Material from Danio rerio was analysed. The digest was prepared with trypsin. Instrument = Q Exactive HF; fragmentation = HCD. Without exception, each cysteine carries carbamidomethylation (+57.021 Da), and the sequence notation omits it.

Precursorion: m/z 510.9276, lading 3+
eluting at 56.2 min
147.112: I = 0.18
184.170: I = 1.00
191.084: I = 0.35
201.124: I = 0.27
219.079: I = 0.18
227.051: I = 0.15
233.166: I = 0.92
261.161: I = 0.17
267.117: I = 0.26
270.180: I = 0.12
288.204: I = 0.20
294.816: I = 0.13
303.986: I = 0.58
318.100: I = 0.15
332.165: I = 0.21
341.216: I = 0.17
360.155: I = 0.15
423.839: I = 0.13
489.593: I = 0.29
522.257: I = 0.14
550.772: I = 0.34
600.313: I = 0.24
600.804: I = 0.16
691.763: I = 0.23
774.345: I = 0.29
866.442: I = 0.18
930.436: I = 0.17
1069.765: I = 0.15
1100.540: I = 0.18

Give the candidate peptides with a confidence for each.
M(ox)ALVGLGVDHDM(ox)LK (very high, 99%)

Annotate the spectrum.
- y1, 147.112
- a2, 191.084
- b2, 219.079
- internal LVG, 270.180
- b3, 332.165
- internal ALVG, 341.216
- p-CH4SO³⁺, 489.593
- y4, 522.257
- y10²⁺, 550.772
- y11²⁺, 600.313
- y6, 774.345
- y8-CH4SO, 866.442
- y8, 930.436
- y10, 1100.540

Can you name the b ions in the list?
b2 and b3.

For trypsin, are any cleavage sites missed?
Missed sites: 0.

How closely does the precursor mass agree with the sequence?
+1.8 ppm, based on a calculated m/z of 510.9267.